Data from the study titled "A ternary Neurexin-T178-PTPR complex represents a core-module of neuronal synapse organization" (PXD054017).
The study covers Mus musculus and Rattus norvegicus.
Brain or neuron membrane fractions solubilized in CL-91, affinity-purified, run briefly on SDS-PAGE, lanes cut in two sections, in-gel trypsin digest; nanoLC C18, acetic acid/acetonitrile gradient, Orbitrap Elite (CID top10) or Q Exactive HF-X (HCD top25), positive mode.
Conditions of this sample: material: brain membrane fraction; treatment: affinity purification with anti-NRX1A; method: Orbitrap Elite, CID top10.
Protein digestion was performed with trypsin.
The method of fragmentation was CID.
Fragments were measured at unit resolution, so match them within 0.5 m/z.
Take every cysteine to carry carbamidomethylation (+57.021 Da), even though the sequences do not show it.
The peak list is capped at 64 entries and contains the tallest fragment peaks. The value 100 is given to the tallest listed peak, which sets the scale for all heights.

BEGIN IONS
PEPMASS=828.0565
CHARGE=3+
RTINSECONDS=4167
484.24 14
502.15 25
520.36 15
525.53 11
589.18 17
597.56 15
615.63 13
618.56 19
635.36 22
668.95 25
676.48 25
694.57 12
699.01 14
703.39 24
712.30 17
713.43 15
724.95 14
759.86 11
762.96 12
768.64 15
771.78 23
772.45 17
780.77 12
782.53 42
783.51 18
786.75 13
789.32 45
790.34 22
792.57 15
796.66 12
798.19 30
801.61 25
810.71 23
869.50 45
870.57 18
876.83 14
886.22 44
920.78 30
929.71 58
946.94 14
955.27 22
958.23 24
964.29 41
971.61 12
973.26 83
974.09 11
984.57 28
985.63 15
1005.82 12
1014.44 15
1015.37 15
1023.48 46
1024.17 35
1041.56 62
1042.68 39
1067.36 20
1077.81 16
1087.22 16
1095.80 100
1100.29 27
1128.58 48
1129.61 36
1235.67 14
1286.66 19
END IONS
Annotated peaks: y21++ = 1095.80, y18++ = 973.26, y9 = 1041.56, y17++ = 929.71, y10 = 1128.58, y19++ = 1023.48, y7 = 869.50, y16++ = 886.22, y6 = 782.53, y9 isotope = 1042.68, y10 isotope = 1129.61, y8 = 984.57, b13-H2O++ = 668.95, y5 = 635.36, y20++ = 1067.36, y12 = 1286.66, y7 isotope = 870.57, y6 isotope = 783.51, b7 = 712.30, y8 isotope = 985.63, y11++ = 615.63
Ranked matches:
1. EYGSTSSIDKQGTSGDSFFDLLK (0.99)
PTMs: none
Chemical formula: C108H164N26O41
Explained intensity: 50%
Bonds covered: 14 of 22
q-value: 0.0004
Organism: Mus musculus
Observed mass: 2481.148 Da